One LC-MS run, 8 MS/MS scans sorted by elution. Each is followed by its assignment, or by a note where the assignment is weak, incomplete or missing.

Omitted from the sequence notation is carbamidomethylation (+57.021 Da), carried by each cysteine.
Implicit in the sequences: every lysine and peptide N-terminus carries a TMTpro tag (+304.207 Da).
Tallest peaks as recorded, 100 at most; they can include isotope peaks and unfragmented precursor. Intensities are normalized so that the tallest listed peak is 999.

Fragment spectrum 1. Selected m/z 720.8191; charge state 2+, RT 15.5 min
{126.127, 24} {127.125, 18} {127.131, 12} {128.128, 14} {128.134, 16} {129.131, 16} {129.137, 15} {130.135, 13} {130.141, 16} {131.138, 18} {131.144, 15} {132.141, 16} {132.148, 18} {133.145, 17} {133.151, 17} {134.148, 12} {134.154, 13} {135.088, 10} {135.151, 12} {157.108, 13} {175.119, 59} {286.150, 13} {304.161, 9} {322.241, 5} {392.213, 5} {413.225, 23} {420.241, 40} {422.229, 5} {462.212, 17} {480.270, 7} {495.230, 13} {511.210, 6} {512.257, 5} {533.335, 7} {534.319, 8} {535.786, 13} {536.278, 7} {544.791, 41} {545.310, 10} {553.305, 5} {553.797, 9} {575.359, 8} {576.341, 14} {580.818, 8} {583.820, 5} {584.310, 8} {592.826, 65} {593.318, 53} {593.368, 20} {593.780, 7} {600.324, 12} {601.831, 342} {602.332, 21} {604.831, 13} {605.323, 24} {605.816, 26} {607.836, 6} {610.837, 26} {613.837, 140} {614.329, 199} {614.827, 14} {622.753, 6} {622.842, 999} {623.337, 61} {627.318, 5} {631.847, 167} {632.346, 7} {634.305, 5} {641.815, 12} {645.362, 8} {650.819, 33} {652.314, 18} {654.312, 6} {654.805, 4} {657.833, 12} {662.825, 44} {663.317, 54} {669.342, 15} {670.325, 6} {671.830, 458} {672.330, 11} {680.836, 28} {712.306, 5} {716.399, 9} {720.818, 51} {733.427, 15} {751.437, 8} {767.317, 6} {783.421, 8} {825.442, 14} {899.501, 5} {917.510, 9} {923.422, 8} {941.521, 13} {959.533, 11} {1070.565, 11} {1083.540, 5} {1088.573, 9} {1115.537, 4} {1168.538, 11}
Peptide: DRS(ph)AS(ph)RER
ID confidence: leaning
Runners-up: none in contention
Assignments:
175.119 y1
304.161 y2
511.210 y7++
420.241 b1
576.341 b2
157.108 y1-H2O
286.150 y2-H2O
600.324 y5-H3PO4
767.317 y6-H3PO4
923.422 y7-H3PO4
462.212 y7-H3PO4++
645.362 b3-H3PO4
716.399 b4-H3PO4
1168.538 b7-H3PO4
671.830 prec-H3PO4++
712.306 prec-NH3++
720.818 prec++
126.127 reporter ion
127.125 reporter ion
127.131 reporter ion
128.128 reporter ion
128.134 reporter ion
129.131 reporter ion
129.137 reporter ion
130.135 reporter ion
130.141 reporter ion
131.138 reporter ion
131.144 reporter ion
132.141 reporter ion
132.148 reporter ion
133.145 reporter ion
133.151 reporter ion
134.148 reporter ion
134.154 reporter ion
135.151 reporter ion
672.330 prec-H3PO4++ 13C

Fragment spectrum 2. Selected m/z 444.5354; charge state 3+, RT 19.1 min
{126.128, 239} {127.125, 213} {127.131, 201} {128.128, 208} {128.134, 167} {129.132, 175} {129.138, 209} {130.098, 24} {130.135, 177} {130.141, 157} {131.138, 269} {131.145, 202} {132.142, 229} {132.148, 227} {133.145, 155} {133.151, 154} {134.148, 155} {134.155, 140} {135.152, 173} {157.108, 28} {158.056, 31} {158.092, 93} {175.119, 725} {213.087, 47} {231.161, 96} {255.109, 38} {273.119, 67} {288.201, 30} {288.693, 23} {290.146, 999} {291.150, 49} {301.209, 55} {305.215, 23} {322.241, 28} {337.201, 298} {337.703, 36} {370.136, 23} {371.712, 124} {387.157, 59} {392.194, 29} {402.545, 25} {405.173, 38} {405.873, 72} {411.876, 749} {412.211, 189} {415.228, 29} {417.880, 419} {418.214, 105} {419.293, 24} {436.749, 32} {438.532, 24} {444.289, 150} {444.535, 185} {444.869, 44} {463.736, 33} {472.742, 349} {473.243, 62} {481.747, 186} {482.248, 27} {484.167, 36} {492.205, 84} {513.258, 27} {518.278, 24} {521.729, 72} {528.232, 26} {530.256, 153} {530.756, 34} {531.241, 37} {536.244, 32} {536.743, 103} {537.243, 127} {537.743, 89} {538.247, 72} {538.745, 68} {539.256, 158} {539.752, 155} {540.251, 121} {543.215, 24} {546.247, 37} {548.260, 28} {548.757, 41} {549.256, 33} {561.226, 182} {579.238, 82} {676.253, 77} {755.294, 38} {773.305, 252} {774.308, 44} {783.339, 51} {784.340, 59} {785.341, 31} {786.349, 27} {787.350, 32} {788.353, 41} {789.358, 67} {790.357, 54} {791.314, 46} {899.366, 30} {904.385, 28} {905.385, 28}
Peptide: RPDS(ph)SDDR
ID confidence: confident
Runners-up: none in contention
Assignments:
175.119 y1
290.146 y2
405.173 y3
492.205 y4
231.161 b1++
337.201 b3++
521.729 b6++
579.238 b7++
157.108 y1-H2O
158.092 y1-NH3
273.119 y2-NH3
561.226 y5-H3PO4
676.253 y6-H3PO4
773.305 y7-H3PO4
371.712 b4-H3PO4++
415.228 b5-H3PO4++
472.742 b6-H3PO4++
530.256 b7-H3PO4++
411.876 prec-H3PO4+++
438.532 prec-H2O+++
444.535 prec+++
213.087 internal-PD
305.215 tag ion
126.128 reporter ion
127.125 reporter ion
127.131 reporter ion
128.128 reporter ion
128.134 reporter ion
129.132 reporter ion
129.138 reporter ion
130.135 reporter ion
130.141 reporter ion
131.138 reporter ion
131.145 reporter ion
132.142 reporter ion
132.148 reporter ion
133.145 reporter ion
133.151 reporter ion
134.148 reporter ion
134.155 reporter ion
135.152 reporter ion
291.150 y2 13C
337.703 b3++ 13C
412.211 prec-H3PO4+++ 13C
444.869 prec+++ 13C
473.243 b6-H3PO4++ 13C
530.756 b7-H3PO4++ 13C
774.308 y7-H3PO4 13C

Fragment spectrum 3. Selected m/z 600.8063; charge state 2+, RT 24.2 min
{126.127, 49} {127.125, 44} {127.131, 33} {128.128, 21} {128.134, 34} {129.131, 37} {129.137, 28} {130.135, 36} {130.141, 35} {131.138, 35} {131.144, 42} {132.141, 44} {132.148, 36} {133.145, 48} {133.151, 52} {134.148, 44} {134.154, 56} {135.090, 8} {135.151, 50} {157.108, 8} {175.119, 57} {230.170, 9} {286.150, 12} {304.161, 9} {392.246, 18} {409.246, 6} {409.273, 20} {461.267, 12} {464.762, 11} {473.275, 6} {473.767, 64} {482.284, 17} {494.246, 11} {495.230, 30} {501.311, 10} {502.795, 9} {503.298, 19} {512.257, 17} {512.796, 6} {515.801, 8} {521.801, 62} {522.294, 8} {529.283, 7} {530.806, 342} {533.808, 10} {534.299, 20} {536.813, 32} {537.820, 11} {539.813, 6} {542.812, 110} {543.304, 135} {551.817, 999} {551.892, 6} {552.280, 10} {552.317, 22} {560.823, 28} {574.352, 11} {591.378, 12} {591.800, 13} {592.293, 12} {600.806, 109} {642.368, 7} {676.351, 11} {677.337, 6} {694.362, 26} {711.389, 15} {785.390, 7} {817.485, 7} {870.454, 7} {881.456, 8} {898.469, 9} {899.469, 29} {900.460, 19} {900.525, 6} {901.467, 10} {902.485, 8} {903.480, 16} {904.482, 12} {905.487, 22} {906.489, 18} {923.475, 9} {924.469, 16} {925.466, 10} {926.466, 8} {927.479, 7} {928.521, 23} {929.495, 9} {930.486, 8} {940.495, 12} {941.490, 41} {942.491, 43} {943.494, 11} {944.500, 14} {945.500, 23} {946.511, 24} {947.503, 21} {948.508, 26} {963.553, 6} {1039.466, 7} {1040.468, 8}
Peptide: SS(ph)VDRPR
ID confidence: tentative
Runners-up: none in contention
Assignments:
175.119 y1
543.304 y4
642.368 y5
392.246 b1
157.108 y1-H2O
711.389 y6-H3PO4
461.267 b2-H3PO4
928.521 b6-H3PO4
464.762 b6-H3PO4++
551.817 prec-H3PO4++
591.800 prec-H2O++
592.293 prec-NH3++
600.806 prec++
126.127 reporter ion
127.125 reporter ion
127.131 reporter ion
128.128 reporter ion
128.134 reporter ion
129.131 reporter ion
129.137 reporter ion
130.135 reporter ion
130.141 reporter ion
131.138 reporter ion
131.144 reporter ion
132.141 reporter ion
132.148 reporter ion
133.145 reporter ion
133.151 reporter ion
134.148 reporter ion
134.154 reporter ion
135.151 reporter ion
552.317 prec-H3PO4++ 13C

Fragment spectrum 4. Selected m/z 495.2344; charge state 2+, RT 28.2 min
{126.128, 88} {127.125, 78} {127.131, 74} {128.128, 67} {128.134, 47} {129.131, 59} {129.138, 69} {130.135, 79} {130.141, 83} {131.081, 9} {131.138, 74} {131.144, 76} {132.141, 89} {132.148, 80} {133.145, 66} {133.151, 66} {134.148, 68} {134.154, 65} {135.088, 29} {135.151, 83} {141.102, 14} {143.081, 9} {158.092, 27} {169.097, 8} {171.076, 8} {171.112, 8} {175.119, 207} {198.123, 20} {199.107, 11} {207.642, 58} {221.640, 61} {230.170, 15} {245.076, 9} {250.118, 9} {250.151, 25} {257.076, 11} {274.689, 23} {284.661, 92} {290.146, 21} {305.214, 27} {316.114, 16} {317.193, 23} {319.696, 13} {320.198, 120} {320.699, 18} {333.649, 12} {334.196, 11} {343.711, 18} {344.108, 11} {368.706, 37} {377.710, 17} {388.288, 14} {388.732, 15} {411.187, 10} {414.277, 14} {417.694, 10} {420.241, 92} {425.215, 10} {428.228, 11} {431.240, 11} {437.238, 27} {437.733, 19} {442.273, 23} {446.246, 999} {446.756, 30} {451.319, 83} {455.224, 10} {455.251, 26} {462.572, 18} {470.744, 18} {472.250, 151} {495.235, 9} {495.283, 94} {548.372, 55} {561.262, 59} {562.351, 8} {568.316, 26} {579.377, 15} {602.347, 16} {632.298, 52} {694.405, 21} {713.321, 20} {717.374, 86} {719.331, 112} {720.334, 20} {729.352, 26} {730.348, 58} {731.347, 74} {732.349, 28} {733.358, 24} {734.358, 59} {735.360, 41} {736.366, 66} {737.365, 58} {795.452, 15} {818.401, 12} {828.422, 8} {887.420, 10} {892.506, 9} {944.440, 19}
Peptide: unknown

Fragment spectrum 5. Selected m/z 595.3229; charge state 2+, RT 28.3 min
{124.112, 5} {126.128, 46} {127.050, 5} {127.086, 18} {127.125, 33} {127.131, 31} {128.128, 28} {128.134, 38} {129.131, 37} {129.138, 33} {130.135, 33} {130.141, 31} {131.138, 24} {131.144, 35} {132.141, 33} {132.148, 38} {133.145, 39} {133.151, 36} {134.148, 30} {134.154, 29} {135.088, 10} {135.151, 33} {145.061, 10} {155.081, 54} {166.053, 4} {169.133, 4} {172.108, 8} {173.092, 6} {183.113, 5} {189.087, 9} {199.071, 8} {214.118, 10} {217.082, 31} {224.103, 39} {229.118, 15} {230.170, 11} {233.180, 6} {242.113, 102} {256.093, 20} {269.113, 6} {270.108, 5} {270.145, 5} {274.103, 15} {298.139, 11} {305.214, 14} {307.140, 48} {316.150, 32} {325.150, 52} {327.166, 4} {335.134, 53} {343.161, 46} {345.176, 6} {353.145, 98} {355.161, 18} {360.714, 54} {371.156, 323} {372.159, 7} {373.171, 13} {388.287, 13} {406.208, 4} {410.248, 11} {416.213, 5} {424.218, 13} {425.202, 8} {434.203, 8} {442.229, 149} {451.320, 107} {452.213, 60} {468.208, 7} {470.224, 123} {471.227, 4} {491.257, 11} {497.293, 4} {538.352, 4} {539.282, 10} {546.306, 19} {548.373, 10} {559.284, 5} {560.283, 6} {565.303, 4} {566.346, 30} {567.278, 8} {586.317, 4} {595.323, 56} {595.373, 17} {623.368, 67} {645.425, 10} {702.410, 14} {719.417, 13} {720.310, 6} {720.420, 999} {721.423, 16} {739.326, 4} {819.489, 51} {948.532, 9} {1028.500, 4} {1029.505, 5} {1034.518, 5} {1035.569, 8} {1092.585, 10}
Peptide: not identified

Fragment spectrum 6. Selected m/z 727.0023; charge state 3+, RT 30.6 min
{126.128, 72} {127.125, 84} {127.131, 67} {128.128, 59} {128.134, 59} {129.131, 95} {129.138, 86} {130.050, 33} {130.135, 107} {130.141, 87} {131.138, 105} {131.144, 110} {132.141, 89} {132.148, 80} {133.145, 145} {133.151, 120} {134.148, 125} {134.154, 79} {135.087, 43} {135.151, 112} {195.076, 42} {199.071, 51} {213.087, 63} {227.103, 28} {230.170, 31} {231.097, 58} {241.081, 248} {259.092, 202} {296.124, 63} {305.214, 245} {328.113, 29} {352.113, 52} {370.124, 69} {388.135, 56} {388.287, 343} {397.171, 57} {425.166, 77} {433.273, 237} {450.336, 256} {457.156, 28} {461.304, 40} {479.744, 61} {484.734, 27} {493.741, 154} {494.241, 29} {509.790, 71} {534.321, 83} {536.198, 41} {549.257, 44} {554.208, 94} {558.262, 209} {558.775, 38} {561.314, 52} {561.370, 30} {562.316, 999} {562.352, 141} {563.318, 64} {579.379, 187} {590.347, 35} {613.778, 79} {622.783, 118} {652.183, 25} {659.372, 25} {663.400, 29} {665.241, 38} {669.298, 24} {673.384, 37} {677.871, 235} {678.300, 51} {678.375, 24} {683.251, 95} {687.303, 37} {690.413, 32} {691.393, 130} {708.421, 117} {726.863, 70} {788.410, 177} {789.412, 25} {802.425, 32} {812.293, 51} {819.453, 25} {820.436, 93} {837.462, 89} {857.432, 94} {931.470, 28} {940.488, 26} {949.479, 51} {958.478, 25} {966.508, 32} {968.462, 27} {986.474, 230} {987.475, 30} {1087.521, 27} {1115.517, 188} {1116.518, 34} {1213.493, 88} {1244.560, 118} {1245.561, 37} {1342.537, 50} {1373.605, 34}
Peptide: none found

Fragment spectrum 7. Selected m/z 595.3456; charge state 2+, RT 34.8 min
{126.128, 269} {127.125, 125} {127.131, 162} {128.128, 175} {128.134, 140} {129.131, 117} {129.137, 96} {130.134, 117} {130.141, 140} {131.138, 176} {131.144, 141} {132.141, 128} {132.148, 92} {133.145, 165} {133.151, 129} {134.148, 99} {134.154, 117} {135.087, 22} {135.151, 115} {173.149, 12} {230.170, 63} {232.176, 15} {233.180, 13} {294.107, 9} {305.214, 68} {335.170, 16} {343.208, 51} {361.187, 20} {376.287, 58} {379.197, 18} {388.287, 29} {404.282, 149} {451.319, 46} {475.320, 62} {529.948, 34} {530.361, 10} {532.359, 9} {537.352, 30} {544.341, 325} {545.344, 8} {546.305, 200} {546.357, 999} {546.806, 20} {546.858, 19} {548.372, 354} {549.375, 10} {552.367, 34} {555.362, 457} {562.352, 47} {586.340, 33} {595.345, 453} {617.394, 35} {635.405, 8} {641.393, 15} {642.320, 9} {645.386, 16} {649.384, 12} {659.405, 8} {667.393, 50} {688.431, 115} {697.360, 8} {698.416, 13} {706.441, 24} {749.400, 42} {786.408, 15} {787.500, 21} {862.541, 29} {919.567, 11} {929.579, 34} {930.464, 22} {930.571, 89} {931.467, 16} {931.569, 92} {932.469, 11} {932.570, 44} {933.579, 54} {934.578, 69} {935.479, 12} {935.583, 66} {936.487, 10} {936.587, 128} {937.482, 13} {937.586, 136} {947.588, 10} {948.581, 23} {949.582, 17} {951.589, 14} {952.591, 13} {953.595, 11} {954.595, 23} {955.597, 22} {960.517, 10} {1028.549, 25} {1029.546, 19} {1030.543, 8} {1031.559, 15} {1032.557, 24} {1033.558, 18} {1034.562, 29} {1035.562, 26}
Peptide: unknown

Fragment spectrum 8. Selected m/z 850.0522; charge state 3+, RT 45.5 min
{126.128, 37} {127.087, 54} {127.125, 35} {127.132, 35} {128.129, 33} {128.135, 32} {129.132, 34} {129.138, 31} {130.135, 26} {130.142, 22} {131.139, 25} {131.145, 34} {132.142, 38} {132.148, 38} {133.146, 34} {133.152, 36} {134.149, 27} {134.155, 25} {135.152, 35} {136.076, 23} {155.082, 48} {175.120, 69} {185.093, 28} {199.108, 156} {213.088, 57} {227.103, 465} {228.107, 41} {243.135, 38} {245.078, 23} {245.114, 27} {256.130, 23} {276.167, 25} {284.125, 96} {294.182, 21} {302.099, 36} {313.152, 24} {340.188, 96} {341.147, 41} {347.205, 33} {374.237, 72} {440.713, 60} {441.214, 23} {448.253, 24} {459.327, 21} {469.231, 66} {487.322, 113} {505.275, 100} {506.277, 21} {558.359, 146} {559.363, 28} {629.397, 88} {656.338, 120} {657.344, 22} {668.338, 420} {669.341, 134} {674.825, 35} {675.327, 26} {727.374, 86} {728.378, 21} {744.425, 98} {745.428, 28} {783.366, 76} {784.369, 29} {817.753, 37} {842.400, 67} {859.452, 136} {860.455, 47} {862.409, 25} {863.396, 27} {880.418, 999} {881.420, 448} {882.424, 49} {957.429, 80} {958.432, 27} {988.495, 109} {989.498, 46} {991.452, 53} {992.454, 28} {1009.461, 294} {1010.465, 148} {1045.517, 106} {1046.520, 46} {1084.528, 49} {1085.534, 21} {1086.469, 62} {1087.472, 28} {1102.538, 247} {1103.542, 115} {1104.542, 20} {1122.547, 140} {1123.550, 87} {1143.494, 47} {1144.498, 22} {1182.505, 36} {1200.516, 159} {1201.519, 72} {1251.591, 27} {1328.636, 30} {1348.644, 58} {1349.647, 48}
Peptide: S(ph)LAADDEGGPELEPDYGTATR
ID confidence: confident
Runners-up: none in contention
Assignments:
175.120 y1
276.167 y2
347.205 y3
448.253 y4
505.275 y5
668.338 y6
783.366 y7
880.418 y8
440.713 y8++
1009.461 y9
1122.547 y10
1251.591 y11
1348.644 y12
674.825 y12++
656.338 b3
727.374 b4
842.400 b5
957.429 b6
1086.469 b7
1143.494 b8
1200.516 b9
862.409 y8-H2O
863.396 y8-NH3
991.452 y9-H2O
487.322 b2-H3PO4
558.359 b3-H3PO4
629.397 b4-H3PO4
744.425 b5-H3PO4
859.452 b6-H3PO4
988.495 b7-H3PO4
1045.517 b8-H3PO4
1102.538 b9-H3PO4
1182.505 b9-H2O
1328.636 b11-H3PO4
127.087 internal-GP-CO
155.082 internal-GP
185.093 internal-PD-CO
199.108 internal-PE-CO
213.088 internal-PD
227.103 internal-PE
243.135 internal-EL
245.078 internal-DE
284.125 internal-GPE
302.099 internal-ADD
340.188 internal-PEL
341.147 internal-EGGP
469.231 internal-PELE
136.076 Imm-Y
126.128 reporter ion
127.125 reporter ion
127.132 reporter ion
128.129 reporter ion
128.135 reporter ion
129.132 reporter ion
129.138 reporter ion
130.135 reporter ion
130.142 reporter ion
131.139 reporter ion
131.145 reporter ion
132.142 reporter ion
132.148 reporter ion
133.146 reporter ion
133.152 reporter ion
134.149 reporter ion
134.155 reporter ion
135.152 reporter ion
228.107 internal-PE 13C
441.214 y8++ 13C
506.277 y5 13C
559.363 b3-H3PO4 13C
657.344 b3 13C
669.341 y6 13C
675.327 y12++ 13C
728.378 b4 13C
745.428 b5-H3PO4 13C
784.369 y7 13C
860.455 b6-H3PO4 13C
881.420 y8 13C
882.424 y8 13C2
958.432 b6 13C
989.498 b7-H3PO4 13C
992.454 y9-H2O 13C
1010.465 y9 13C
1046.520 b8-H3PO4 13C
1087.472 b7 13C
1103.542 b9-H3PO4 13C
1104.542 b9-H3PO4 13C2
1123.550 y10 13C
1144.498 b8 13C
1201.519 b9 13C
1349.647 y12 13C

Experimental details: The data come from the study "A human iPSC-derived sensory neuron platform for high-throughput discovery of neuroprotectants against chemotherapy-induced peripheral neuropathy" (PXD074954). Material from Homo sapiens was analysed. The study builds a human iPSC-derived sensory neuron model of paclitaxel-induced axon degeneration and screens kinase inhibitors for neuroprotection, identifying STE20 kinases (MAP4K4, MINK1, TNIK) as targets. This dataset holds the 24 high-pH reversed-phase fractions of one TMTpro 18plex phosphoproteome multiplex, in which the compared conditions are mixed within each run. SDS lysis, reduction/alkylation, methanol/chloroform precipitation, Lys-C/trypsin digestion, Fe-NTA phosphopeptide enrichment, TMTpro 18plex labelling, high-pH reversed-phase fractionation into 24 fractions, LC-MS/MS on Orbitrap Ascend. Sample conditions: run type: fraction series; extract: Fe-NTA phosphopeptide enrichment; fraction: 17. For digestion, trypsin was used. How were the spectra acquired? On Orbitrap Ascend, using HCD.